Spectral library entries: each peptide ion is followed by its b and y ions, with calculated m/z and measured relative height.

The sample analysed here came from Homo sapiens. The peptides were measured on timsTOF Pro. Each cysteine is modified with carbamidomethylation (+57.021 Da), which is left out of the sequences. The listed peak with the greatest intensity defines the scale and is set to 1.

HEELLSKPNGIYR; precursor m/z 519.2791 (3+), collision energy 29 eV
267.109;0.478 b2
338.182;0.391 y2
396.151;0.120 b3
419.227;0.139 b7++
451.266;0.331 y3
508.288;0.462 y4
509.235;1.000 b4
609.828;0.384 b11++
622.320;0.639 b5
622.331;0.361 y5
709.352;0.211 b6
837.446;0.109 b7

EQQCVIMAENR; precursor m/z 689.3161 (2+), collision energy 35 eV
258.108;1.000 b2
386.167;0.426 b3
418.204;0.251 y3
489.242;0.492 y4
620.282;0.809 y5
733.366;0.628 y6
758.350;0.295 b6
832.435;0.262 y7
889.391;0.574 b7
992.465;0.055 y8
1120.524;0.579 y9

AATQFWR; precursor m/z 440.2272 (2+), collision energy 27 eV
361.198;0.473 y2
508.267;1.000 y3
636.325;0.447 y4
737.373;0.326 y5
808.410;0.701 y6

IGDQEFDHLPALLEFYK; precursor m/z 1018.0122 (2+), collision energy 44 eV
310.176;0.478 y2
457.245;1.000 y3
586.287;0.471 y4
699.371;0.420 y5
942.395;0.433 b8
980.545;0.248 y8
1055.479;0.427 b9
1492.783;0.650 y12

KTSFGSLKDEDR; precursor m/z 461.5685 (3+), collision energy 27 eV
290.146;0.391 y2
331.659;0.664 y5++
388.201;0.576 y6++
419.188;0.281 y3
460.228;1.000 y8++
464.250;0.424 b4
521.272;0.277 b5
533.762;0.996 y9++
534.215;0.609 y4
547.280;0.382 b10++
577.278;0.571 y10++
608.304;0.315 b6
627.802;0.870 y11++
662.310;0.605 y5
721.388;0.164 b7
775.394;0.357 y6
862.427;0.353 y7
919.448;0.735 y8
1066.516;0.269 y9
1153.548;0.294 y10

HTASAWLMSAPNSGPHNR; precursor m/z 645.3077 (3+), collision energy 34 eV
289.162;0.588 y2
384.195;0.661 b7++
397.183;0.618 b4
439.715;0.824 y8++
468.220;0.849 b5
475.234;0.679 y9++
523.274;0.321 y4
580.295;0.273 y5
634.298;0.533 b12++
654.299;0.552 b6
667.327;0.885 y6
733.852;0.055 y13++
767.383;0.515 b7
781.370;0.697 y7
848.405;0.073 y16++
878.423;1.000 y8
898.424;0.164 b8
949.460;0.497 y9
985.456;0.582 b9
1036.492;0.509 y10
1056.493;0.370 b10
1167.532;0.412 y11

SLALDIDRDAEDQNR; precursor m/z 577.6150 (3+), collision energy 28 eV
272.160;0.434 b3
417.220;0.185 y3
502.231;0.258 y8++
559.745;0.464 y9++
616.287;0.314 y10++
673.800;0.384 y11++
728.383;0.195 b7
730.342;0.288 y12++
732.327;0.371 y6
765.861;1.000 y13++

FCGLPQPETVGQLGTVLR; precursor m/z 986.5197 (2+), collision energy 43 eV
365.128;0.880 b3
488.319;0.552 y4
703.323;0.488 b6
929.419;1.000 b8
1030.466;0.672 b9
1269.716;0.392 y12
1494.828;0.448 y14

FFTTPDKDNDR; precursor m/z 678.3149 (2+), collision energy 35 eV
396.192;1.000 b3
647.311;0.616 y5
859.390;0.384 y7
960.438;0.664 y8
1061.486;0.424 y9

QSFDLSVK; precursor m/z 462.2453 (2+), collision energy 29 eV
246.181;0.934 y2
333.213;0.271 y3
446.297;0.967 y4
561.324;0.920 y5
708.393;1.000 y6
777.378;0.358 b7
795.425;0.530 y7

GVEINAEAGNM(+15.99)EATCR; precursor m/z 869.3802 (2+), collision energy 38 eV
436.197;0.381 y3
584.304;1.000 b6
783.312;0.483 y6
784.384;0.701 b8
954.377;0.354 y8
1025.414;0.524 y9
1154.457;0.517 y10